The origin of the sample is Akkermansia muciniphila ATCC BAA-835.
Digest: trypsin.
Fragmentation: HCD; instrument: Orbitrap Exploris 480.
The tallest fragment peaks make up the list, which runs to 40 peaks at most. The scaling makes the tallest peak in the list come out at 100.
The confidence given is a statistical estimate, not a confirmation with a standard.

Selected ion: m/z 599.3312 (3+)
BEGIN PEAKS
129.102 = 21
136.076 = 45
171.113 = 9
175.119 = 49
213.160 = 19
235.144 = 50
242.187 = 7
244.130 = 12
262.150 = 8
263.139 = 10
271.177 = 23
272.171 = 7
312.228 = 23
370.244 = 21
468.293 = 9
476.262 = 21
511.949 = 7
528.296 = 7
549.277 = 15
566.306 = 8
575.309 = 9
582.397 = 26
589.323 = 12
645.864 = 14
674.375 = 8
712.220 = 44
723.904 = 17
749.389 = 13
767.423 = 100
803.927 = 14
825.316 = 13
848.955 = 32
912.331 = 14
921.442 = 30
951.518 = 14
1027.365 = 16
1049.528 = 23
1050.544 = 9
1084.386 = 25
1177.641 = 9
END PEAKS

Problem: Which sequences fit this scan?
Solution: VYSGVLKKGDTVYNPR, high

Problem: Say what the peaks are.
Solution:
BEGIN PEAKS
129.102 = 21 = n/a
136.076 = 45 = immonium Y
171.113 = 9 = n/a
175.119 = 49 = y1
213.160 = 19 = int. VL
235.144 = 50 = a2
242.187 = 7 = int. LK
244.130 = 12 = int. SGV
262.150 = 8 = n/a
263.139 = 10 = b2
271.177 = 23 = n/a
272.171 = 7 = y2
312.228 = 23 = n/a
370.244 = 21 = n/a
468.293 = 9 = n/a
476.262 = 21 = n/a
511.949 = 7 = y14+++
528.296 = 7 = n/a
549.277 = 15 = y4
566.306 = 8 = b11-NH3++
575.309 = 9 = n/a
582.397 = 26 = n/a
589.323 = 12 = y10++
645.864 = 14 = y11++
674.375 = 8 = n/a
712.220 = 44 = n/a
723.904 = 17 = y13++
749.389 = 13 = y6
767.423 = 100 = y14++
803.927 = 14 = n/a
825.316 = 13 = n/a
848.955 = 32 = y15++
912.331 = 14 = n/a
921.442 = 30 = y8
951.518 = 14 = n/a
1027.365 = 16 = n/a
1049.528 = 23 = y9
1050.544 = 9 = n/a
1084.386 = 25 = n/a
1177.641 = 9 = y10
END PEAKS